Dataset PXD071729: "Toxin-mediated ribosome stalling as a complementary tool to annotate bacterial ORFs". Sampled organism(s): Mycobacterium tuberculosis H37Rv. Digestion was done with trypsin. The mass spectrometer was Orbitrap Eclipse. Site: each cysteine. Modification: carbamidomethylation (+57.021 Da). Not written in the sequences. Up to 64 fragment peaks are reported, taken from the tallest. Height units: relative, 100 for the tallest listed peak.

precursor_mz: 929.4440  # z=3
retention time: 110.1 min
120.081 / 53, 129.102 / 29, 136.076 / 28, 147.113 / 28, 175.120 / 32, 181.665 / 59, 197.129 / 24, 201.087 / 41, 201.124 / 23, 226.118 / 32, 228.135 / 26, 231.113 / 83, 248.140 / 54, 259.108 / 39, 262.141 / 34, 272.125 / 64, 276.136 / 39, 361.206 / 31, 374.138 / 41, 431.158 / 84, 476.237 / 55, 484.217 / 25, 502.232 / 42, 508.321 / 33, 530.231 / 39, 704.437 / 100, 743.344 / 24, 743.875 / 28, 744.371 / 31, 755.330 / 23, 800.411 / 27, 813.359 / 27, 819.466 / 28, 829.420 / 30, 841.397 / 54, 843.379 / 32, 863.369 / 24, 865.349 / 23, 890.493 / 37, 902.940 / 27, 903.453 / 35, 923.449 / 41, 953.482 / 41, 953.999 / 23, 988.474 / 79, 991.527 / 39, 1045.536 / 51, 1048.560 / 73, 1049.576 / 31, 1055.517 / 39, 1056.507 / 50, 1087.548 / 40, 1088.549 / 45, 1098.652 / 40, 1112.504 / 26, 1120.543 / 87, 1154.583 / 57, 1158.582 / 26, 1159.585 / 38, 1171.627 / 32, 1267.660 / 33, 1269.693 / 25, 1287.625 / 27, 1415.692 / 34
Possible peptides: {"AEALGQFDLFGSNDDGTGTADPVFTIK": 0.90}
PTMs: none
Error: +0.7 ppm
Share of listed intensity explained: 22%
Cleavages seen: 9 of 26
Stretches of unproven order: A1-E2, L4-T17, P22-V23, F24-I26
Assigned peaks: 120.08 (imm. F) | 129.10 (y1-H2O) | 147.11 (y1) | 201.09 (b2) | 272.13 (b3) | 508.32 (y4) | 704.44 (y6) | 819.47 (y7) | 890.49 (y8) | 923.45 (p-H2O 3+) | 991.53 (y9) | 1048.56 (y10)
Probable second peptide in the scan: QFDGVGNYTFGLAEQAVFHEVDVDK, 3+, precursor 929.11. Ions: 262.14 (y2) | 276.14 (b2) | 476.24 (y4) | 988.47 (y8) | 1087.55 (y9) | 1158.58 (y10) | 1415.69 (y12)